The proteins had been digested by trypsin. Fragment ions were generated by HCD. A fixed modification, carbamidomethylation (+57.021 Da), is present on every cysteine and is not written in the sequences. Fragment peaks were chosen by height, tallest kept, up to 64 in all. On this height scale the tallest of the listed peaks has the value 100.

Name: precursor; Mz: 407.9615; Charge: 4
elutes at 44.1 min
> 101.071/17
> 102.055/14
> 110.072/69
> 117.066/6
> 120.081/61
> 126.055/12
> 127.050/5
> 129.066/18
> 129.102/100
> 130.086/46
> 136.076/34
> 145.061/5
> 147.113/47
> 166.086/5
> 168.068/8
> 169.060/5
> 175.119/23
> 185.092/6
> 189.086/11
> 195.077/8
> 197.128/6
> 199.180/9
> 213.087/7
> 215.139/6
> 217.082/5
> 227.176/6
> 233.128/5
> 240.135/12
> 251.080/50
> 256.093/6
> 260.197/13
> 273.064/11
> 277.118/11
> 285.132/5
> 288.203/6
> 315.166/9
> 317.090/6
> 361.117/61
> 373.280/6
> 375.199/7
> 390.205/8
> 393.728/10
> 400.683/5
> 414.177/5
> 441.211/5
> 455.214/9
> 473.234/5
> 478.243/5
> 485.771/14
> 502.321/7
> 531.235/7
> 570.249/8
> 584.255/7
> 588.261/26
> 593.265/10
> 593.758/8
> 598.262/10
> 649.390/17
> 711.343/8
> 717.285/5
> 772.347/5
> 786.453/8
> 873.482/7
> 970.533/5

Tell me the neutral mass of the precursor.
1627.817 Da, the result of (m/z minus 1.00728) times 4.

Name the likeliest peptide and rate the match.
AGSEKADPSHFELLK (99%)

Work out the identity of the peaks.
147.113: y1; 260.197: y2; 373.280: y3; 502.321: y4; 649.390: y5; 786.453: y6; 393.728: y6 2+; 873.482: y7; 970.533: y8; 485.771: y8 2+; 390.205: y14 4+; 129.066: b2; 473.234: b5; 129.102: y1-H2O; 130.086: y1-NH3; 101.071: a2; 315.166: internal KAD; 414.177: internal HFE; 598.262: internal PSHFE; 711.343: internal PSHFEL; 102.055: E immonium; 110.072: H immonium; 120.081: F immonium